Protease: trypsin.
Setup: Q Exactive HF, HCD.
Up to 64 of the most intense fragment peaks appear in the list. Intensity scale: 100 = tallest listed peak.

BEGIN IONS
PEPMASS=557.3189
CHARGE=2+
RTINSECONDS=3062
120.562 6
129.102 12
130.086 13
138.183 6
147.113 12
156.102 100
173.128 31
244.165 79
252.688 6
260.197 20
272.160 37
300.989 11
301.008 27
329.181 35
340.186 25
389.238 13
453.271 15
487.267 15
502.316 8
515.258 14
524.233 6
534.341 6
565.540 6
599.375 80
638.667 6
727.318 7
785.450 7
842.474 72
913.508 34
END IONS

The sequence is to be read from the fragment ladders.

The precursor m/z of 557.3189 at charge 2+ translates to a neutral mass of 1112.623 Da.

y ladder as read from the C-terminus, with water plus a proton (19.018) as the base:
y1 147.113: +128.095 = K
y2 260.197: +113.084 = L/I
y3 389.238: +129.041 = E
y4 502.316: +113.078 = L/I
y5 599.375: +97.059 = P
y6 785.450: +186.075 = W
y7 842.474: +57.024 = G
y8 913.508: +71.034 = A
Delta (MH+ - last y): 200.12 = possibly L/I + S, or T + V

From the N-terminus, the b series, with one proton (1.007) as its origin:
b(n) 272.160: +271.153 = an unassigned stretch
b(n) 329.181: +57.021 = G
b(n) 515.258: +186.077 = W

Sequence with mass gaps: <200.12>AGWPLELK. L stands for leucine or isoleucine, which have the same mass.

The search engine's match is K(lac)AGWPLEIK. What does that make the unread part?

K(lac) accounts for the 200.12 gap (calc. 200.116).
The peptide's calculated mass is 1112.623 Da.

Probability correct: 90%
Annotation:
129.102  y1-H2O+
130.086  y1-NH3+
147.113  y1+
173.128  a1+
244.165  a2+
260.197  y2+
272.160  b2+
329.181  b3+
340.186  internal PLE
389.238  y3+
453.271  internal PLEI
487.267  a4+
502.316  y4+
515.258  b4+
599.375  y5+
785.450  y6+
842.474  y7+
913.508  y8+